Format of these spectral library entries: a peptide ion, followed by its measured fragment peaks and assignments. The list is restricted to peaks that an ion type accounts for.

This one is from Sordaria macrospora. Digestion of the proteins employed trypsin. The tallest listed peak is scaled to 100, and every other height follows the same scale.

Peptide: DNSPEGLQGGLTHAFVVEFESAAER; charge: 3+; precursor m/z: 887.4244
Masse 199.1079 Int. 6 int(PE-28)
Masse 202.0823 Int. 6 a2
Masse 212.0662 Int. 9 b2-18
Masse 213.0505 Int. 9 b2-17
Masse 227.1029 Int. 16 int(PE)
Masse 230.0772 Int. 52 b2
Masse 284.1242 Int. 13 int(PEG)
Masse 299.0993 Int. 8 b3-18
Masse 300.0813 Int. 5 b3-17
Masse 317.1086 Int. 17 b3
Masse 397.2086 Int. 6 int(PEGL)
Masse 446.2352 Int. 7 y4
Masse 525.2685 Int. 8 int(PEGLQ)
Masse 533.2680 Int. 25 y5
Masse 662.3093 Int. 25 y6
Masse 696.2889 Int. 6 b7-17
Masse 809.3783 Int. 58 y7
Masse 853.4348 Int. 8 y15^2+
Masse 920.4016 Int. 7 y8-18
Masse 938.4210 Int. 72 y8
Masse 965.4841 Int. 7 y18-18^2+
Masse 1037.4912 Int. 100 y9
Masse 1124.0491 Int. 6 y21^2+
Masse 1136.5602 Int. 58 y10
Masse 1283.6237 Int. 66 y11
Masse 1354.6621 Int. 55 y12
Masse 1491.7347 Int. 29 y13
Masse 1592.7573 Int. 6 y14
Masse 1593.7588 Int. 11 y14 iso1
Masse 1819.8998 Int. 38 y17
Masse 1930.9277 Int. 59 y18-17
Masse 1947.9548 Int. 40 y18
Masse 2118.0610 Int. 94 y20
Masse 2344.1548 Int. 28 y22
Confidence: almost certain, 99%

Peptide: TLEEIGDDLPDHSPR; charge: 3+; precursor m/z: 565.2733
Masse 171.1130 Int. 1 int(IG)
Masse 173.0552 Int. 1 int(GD)
Masse 187.1441 Int. 100 a2
Masse 197.1281 Int. 2 b2-18
Masse 213.0874 Int. 3 int(PD)
Masse 215.1387 Int. 28 b2
Masse 231.0974 Int. 6 int(EE-28)
Masse 241.0811 Int. 6 int(EE-18)
Masse 243.1339 Int. 4 int(LE)
Masse 259.0922 Int. 15 int(EE)
Masse 272.1716 Int. 7 y2
Masse 286.1384 Int. 3 int(IGD)
Masse 288.0818 Int. 10 int(GDD)
Masse 326.1693 Int. 4 b3-18
Masse 344.1802 Int. 4 b3
Masse 354.1653 Int. 4 int(LEE-18)
Masse 354.6754 Int. 7 y6^2+
Masse 359.2032 Int. 10 y3
Masse 372.1753 Int. 4 int(LEE)
Masse 401.1662 Int. 10 int(IGDD)
Masse 455.2133 Int. 1 b4-18
Masse 468.7258 Int. 3 y8^2+
Masse 473.2233 Int. 4 b4
Masse 496.2617 Int. 23 y4
Masse 554.7549 Int. 8 y10^2+
Masse 611.2902 Int. 10 y5
Masse 675.8190 Int. 1 y12^2+
Masse 690.3289 Int. 3 y6-18
Masse 691.3162 Int. 1 y6-17
Masse 708.3408 Int. 64 y6
Masse 740.3391 Int. 3 y13^2+
Masse 821.4257 Int. 12 y7
Masse 936.4541 Int. 7 y8
Masse 1051.4792 Int. 5 y9
Masse 1108.5022 Int. 18 y10
Masse 1221.5920 Int. 6 y11
Masse 1332.6145 Int. 3 y12-18
Masse 1461.6515 Int. 6 y13-18
Confidence: almost certain, 99%